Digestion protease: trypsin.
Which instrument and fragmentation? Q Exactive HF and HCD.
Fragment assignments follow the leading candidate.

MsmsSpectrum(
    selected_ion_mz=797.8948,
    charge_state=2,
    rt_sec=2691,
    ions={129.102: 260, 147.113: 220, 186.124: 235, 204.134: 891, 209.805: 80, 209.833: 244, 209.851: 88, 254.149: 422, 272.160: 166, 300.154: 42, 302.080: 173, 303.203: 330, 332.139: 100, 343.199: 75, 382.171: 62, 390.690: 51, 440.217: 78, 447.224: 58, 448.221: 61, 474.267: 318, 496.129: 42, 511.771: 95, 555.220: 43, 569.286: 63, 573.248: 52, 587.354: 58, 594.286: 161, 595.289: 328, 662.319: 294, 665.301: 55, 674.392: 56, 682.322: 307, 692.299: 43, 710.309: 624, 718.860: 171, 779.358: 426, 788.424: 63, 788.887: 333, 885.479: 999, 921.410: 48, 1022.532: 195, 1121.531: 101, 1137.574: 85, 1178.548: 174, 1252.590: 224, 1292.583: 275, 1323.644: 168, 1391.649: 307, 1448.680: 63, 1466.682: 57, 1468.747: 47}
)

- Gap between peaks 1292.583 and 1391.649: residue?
  The step is 99.066; valine (V) has residue mass 99.068 and matches it.

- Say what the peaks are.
  y1-H2O at 129.102; y1 at 147.113; y2-H2O at 186.124; y2 at 204.134; b3-H2O at 254.149; b3 at 272.160; internal IAD at 300.154; y3 at 303.203; b4 at 343.199; b5-H2O at 440.217; y5 at 474.267; y10++ at 511.771; y11++ at 569.286; b6 at 573.248; y6 at 587.354; y13++ at 662.319; y7 at 674.392; b7-H2O at 692.299; b7 at 710.309; y14++ at 718.860; y8 at 788.424; precursor-H2O++ at 788.887; y9 at 885.479; b9 at 921.410; y10 at 1022.532; b11 at 1121.531; y11 at 1137.574; b12 at 1178.548; y12 at 1252.590; b13 at 1292.583; y13 at 1323.644; b14 at 1391.649; b15 at 1448.680

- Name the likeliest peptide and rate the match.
  #1 GTIADDHPNSLGNVGK - 99%